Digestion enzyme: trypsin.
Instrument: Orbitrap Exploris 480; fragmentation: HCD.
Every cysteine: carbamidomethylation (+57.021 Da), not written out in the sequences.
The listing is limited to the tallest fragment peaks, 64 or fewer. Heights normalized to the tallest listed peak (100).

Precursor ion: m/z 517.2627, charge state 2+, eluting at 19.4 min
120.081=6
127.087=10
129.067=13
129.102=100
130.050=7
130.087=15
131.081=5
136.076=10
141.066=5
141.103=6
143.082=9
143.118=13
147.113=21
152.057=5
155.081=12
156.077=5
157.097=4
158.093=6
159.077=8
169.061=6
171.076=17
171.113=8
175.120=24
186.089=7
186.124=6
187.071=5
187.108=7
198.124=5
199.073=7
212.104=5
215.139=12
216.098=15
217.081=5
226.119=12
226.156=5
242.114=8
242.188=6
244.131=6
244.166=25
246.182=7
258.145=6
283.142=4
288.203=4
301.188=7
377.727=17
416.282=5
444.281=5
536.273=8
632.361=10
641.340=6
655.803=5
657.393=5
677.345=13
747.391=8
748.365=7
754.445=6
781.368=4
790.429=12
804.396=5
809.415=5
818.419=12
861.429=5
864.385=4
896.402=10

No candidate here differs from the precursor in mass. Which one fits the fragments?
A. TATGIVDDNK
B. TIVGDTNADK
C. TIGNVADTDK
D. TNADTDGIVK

It is D, TNADTDGIVK.

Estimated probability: 99%
Annotation: 129.102 is y_1-18, 130.087 is y_1-17, 147.113 is y_1, 199.073 is b_2-17, 216.098 is b_2, 246.182 is y_2, 416.282 is y_4, 632.361 is y_6, 747.391 is y_7, 818.419 is y_8